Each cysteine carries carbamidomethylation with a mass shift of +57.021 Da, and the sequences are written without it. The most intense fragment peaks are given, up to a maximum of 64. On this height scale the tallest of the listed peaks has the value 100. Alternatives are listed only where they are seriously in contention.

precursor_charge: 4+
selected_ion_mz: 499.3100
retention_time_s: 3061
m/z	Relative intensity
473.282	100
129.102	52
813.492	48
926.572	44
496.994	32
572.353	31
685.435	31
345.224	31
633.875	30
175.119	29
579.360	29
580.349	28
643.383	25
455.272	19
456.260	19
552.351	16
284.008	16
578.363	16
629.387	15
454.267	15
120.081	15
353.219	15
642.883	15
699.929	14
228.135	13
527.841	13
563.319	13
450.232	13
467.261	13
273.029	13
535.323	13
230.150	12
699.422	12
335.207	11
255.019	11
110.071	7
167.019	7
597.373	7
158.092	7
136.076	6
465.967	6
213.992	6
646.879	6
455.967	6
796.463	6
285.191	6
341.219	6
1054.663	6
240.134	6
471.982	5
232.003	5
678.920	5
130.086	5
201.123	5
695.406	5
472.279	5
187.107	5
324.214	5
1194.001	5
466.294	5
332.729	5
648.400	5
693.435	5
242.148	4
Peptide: QKLNLLETKLQLVQGIR
Estimated confidence: 0.99
Molecular formula: C89H160N26O25 | Calculated mass: 1993.2048 Da | Matched intensity: 64% | Cleavages seen: 11 of 16 | Measured neutral mass: 1993.211 Da | Stretches of unproven order: Q1-L5, G15-I16
Fragment assignments:
y4	473.282
y7	813.492
y8	926.572
y5	572.353
y6	685.435
y3	345.224
y11-H2O^2+	633.875
y1	175.119
b5-H2O	579.360
b5-NH3	580.349
y8-NH3^2+	455.272
y4-NH3	456.260
y10^2+	578.363
b2-H2O^2+	120.081
b3-NH3	353.219
y11^2+	642.883
y12^2+ 13C	699.929
int. LN	228.135
y9^2+	527.841
b4-NH3	467.261
int. TK	230.150
y12^2+	699.422
b5	597.373
y1-NH3	158.092
b11-NH3^2+	646.879
y7-NH3	796.463
int. LNL	341.219
y9	1054.663
b2-NH3	240.134
int. LETK	472.279
b6-NH3	693.435
int. LQ	242.148

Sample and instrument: Organism: Homo sapiens. Digestion of the proteins employed trypsin. Ion dissociation was performed by HCD.